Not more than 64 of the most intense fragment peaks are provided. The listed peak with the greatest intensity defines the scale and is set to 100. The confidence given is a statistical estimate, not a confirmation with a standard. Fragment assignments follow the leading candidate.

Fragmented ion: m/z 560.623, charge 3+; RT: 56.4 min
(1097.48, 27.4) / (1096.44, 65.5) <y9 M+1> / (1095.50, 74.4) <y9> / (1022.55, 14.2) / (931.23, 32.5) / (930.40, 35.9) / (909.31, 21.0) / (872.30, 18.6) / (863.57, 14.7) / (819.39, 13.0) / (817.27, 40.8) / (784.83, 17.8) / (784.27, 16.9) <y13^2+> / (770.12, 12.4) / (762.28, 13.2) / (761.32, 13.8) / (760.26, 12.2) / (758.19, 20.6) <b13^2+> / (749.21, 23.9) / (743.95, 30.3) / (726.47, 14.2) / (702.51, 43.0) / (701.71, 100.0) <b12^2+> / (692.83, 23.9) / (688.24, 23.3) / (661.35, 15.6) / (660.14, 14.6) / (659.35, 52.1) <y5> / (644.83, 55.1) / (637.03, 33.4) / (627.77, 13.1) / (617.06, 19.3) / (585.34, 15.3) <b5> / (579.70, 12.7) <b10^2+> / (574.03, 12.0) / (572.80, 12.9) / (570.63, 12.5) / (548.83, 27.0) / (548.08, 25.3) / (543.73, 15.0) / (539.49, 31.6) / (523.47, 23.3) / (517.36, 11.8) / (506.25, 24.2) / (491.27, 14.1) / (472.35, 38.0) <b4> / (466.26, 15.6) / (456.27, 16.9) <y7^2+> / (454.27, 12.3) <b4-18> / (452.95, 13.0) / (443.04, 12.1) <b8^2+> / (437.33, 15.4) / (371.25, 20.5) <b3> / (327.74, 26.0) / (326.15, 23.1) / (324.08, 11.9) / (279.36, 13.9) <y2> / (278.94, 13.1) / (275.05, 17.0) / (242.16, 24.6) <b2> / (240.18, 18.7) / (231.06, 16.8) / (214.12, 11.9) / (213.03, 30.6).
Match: IKETLPSDHHWGLF [0.99]
Modifications: none | Monoisotopic mass: 1678.8467 Da | Bonds covered: 11 of 13 | Protein: Serine/threonine-protein kinase VIK (VIK, Q9XI87) | Location: 423-436 | Precursor neutral mass: 1678.847 Da | Specificity: one end was not made by the enzyme | Stretches of unproven order: P6-S7, W11-G12

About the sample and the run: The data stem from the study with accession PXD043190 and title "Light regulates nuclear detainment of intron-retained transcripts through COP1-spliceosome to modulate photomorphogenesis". The sample was sourced from Arabidopsis thaliana. Conditions of this sample: genotype: DCS6 overexpression (YFP tag); treatment: immunoprecipitation bait DCS6 (YFP tag). Cleavage enzyme: trypsin. Instrument: Orbitrap Fusion (fragmentation by HCD). Fragment tolerance: 0.5 m/z.